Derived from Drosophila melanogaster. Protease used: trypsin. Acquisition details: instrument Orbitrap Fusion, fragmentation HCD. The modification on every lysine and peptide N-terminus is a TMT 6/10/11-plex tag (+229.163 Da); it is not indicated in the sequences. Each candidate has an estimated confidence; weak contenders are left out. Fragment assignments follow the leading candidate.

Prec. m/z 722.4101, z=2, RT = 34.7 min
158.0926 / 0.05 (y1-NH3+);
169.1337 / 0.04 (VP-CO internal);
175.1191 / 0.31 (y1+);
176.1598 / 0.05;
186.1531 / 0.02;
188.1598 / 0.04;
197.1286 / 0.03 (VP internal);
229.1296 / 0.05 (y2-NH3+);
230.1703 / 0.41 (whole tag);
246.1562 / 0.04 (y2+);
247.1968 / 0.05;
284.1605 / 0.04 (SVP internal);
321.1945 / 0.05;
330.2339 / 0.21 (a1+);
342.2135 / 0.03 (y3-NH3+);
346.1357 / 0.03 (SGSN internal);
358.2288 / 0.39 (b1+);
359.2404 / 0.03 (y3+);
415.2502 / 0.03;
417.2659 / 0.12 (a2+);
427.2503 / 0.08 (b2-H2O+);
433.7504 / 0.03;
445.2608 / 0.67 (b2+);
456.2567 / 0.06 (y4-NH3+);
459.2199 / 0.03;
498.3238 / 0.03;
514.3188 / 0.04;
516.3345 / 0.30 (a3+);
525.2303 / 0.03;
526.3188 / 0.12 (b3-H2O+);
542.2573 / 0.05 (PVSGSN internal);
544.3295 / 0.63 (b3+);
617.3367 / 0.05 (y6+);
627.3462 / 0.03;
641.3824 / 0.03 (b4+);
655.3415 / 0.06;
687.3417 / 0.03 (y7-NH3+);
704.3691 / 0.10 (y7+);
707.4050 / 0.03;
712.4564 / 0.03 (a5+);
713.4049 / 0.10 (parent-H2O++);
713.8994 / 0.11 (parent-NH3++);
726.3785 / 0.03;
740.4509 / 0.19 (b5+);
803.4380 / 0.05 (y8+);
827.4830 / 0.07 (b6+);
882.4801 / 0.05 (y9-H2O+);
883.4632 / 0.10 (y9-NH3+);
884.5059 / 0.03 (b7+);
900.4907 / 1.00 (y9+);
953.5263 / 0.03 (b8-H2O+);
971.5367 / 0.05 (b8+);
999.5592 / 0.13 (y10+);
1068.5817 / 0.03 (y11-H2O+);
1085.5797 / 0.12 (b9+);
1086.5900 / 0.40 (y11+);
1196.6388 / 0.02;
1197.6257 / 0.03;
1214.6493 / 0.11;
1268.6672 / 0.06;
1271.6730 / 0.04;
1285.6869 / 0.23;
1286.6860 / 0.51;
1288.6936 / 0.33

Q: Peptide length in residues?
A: Residues: 12.

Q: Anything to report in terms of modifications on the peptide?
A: Negative.

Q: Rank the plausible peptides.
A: QSVPVSGSNLAR - confident